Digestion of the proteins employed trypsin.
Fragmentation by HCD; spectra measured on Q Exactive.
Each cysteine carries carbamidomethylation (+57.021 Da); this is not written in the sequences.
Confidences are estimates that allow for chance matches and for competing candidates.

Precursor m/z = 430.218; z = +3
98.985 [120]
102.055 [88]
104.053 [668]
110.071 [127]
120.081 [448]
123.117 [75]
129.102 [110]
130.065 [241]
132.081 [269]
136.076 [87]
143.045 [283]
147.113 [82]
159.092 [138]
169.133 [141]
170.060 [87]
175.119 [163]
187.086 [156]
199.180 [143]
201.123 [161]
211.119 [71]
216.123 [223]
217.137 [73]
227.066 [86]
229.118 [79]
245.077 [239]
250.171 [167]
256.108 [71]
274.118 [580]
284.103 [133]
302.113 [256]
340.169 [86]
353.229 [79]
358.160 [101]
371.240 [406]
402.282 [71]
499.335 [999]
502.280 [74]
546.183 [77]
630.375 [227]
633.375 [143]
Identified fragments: 147.113 (y1), 402.282 (y3), 499.335 (y4), 250.171 (y4^2+), 630.375 (y5), 302.113 (b2), 546.183 (b4), 129.102 (y1-18), 284.103 (b2-18), 274.118 (a2), 201.123 (internal-DI-28), 227.066 (internal-ED-18), 229.118 (internal-DI), 245.077 (internal-ED), 353.229 (internal-PVR), 358.160 (internal-EDI), 102.055 (imm. E), 104.053 (imm. M), 159.092 (imm. W)
Peptide: DWEDIMPVRK, 0.50; alternatively DWEDLMPVRK, 0.50
Leucine and isoleucine cannot be told apart here.